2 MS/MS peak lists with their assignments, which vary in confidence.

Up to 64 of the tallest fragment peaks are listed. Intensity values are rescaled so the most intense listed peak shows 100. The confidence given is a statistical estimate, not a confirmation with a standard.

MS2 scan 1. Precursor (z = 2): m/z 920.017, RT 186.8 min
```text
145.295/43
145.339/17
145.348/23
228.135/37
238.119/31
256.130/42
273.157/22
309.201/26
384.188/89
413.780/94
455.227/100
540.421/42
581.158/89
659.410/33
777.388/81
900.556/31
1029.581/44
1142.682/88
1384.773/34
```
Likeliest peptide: (ac)-NVQALEIELQSQLALK [0.40]
Fragment matches: 455.227 -> b4; 384.188 -> b3; 1142.682 -> y10; 256.130 -> b2; 228.135 -> a2; 659.410 -> y6; 238.119 -> b2-H2O; 900.556 -> y8

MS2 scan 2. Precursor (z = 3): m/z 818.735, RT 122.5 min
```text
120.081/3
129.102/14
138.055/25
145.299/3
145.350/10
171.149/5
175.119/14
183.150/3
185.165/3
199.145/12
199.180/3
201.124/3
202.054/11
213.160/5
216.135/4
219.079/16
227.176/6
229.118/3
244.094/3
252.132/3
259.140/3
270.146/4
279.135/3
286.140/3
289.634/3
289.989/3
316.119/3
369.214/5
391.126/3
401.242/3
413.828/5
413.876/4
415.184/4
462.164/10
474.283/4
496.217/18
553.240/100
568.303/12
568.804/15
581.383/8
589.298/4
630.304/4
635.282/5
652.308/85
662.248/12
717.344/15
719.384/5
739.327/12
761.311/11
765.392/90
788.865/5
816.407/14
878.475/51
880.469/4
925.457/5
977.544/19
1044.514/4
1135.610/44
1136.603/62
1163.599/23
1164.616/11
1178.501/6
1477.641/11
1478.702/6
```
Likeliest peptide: AM(ox)QDAEVSKSDIGEVILVGGM(diox)TR [0.85]
Molecular formula: C100H172N28O39S2
Matched intensity: 61%
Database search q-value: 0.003
Order not shown by the fragments: A1-M2, Q3-D4, A5-E6, S8-D11, G13-E14, G20-T22
Fragment matches: 553.240 -> y5; 765.392 -> y7; 652.308 -> y6; 878.475 -> y8; 1163.599 -> y11; 977.544 -> y9; 496.217 -> y4; 219.079 -> b2; 175.119 -> y1; 739.327 -> b14(2+); 662.248 -> b6; 1477.641 -> b14; 761.311 -> b7; 462.164 -> b4; 227.176 -> internal IL; 1178.501 -> b11; 788.865 -> b15(2+); 635.282 -> y6-NH3; 213.160 -> internal VI; 216.135 -> internal SK; 415.184 -> internal DAEV; 391.126 -> internal M(ox)QD; 185.165 -> internal VI-CO; 286.140 -> internal DIG; 244.094 -> internal QD; 229.118 -> internal EV; 201.124 -> internal EV-CO; 199.180 -> internal IL-CO; 259.140 -> y2-NH3

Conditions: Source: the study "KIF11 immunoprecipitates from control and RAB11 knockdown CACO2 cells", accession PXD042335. The sample originates from Homo sapiens. The sample: strain: Caco2; material: cell lysate immunoprecipitate; genotype: control; treatment: anti-KIF11 immunoprecipitation. Digestion enzyme: trypsin. Mass spectrometer: Q Exactive HF. Fragmentation method: HCD.